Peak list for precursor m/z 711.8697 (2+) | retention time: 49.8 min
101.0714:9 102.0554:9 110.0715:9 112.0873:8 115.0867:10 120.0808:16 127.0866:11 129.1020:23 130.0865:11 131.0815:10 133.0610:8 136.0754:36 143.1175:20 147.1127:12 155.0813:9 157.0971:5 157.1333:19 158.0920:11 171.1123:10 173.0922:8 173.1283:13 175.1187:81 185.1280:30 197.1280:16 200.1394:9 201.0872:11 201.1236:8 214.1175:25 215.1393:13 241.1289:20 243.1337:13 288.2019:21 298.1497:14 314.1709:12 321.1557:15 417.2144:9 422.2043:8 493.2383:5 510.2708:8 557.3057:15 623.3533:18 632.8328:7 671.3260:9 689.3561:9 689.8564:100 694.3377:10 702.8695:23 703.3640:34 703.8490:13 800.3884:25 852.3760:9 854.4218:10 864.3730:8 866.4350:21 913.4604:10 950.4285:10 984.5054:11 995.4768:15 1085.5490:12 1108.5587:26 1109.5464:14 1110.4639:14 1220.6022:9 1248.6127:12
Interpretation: (+57.02)-TRLENEIATYR - 80% or something unlisted - 20%
Measured neutral mass: 1421.725 Da
Ion assignments: 102.0554: immonium E, 112.0873: immonium R-NH3, 131.0815: a(1), 136.0754: immonium Y, 155.0813: internal-AT-H2O, 157.1333: internal-IA-CO, 158.0920: y(1)-NH3, 173.0922: internal-AT, 175.1187: y(1), 185.1280: internal-IA, 215.1393: internal-LE-CO, 243.1337: internal-LE, 298.1497: b(2)-NH3, 314.1709: internal-EIA, 321.1557: y(2)-NH3, 422.2043: y(3)-NH3, 493.2383: y(4)-NH3, 510.2708: y(4), 557.3057: b(4), 623.3533: y(5), 632.8328: y(10)^2, 702.8695: p-H2O^2, 703.3640: p-NH3^2, 800.3884: b(6), 866.4350: y(7), 913.4604: b(7), 984.5054: b(8), 995.4768: y(8), 1085.5490: b(9), 1108.5587: y(9), 1248.6127: b(10)

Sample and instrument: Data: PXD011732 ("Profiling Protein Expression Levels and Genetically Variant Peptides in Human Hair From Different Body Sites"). Organism of origin: Homo sapiens. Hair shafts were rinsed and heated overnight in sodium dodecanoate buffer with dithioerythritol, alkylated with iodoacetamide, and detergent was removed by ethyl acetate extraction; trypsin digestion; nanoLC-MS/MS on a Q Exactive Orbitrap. Digested with trypsin. Spectra were recorded on Q Exactive using HCD fragmentation.